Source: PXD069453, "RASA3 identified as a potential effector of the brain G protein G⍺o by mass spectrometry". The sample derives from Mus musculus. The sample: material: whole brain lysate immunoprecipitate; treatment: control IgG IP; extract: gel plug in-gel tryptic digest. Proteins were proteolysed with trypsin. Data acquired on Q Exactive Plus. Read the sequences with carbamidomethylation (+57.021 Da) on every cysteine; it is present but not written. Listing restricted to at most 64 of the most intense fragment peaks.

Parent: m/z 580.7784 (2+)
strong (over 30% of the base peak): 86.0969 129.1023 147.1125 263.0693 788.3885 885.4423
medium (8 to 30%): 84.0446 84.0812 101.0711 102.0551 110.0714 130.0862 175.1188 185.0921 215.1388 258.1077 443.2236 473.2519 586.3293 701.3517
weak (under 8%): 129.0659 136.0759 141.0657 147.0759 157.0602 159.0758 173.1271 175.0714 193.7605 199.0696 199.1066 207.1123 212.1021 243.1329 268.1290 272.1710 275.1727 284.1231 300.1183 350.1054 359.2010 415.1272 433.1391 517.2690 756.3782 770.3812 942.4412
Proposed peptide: SSTPSDINSPR (confidence 99%)
Modifications: none
Molecular formula: C46H77N15O20
Calculated monoisotopic mass: 1159.5469 Da
Precursor mass error: -4.0 ppm
Share of listed intensity explained: 48%
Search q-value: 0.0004
Fragment matches: {"y_1+": 175.1188, "y_2+": 272.1710, "y_3+": 359.2010, "y_5+": 586.3293, "y_6+": 701.3517, "y_7+": 788.3885, "y_8+": 885.4423, "y_8++": 443.2236, "b_2+": 175.0714, "y_7-H2O+": 770.3812, "b_2-H2O+": 157.0602, "b_3-H2O+": 258.1077, "a_2+": 147.0759, "int(PS)": 185.0921, "int(TP)": 199.1066, "int(PSD)": 300.1183, "L/I immonium": 86.0969}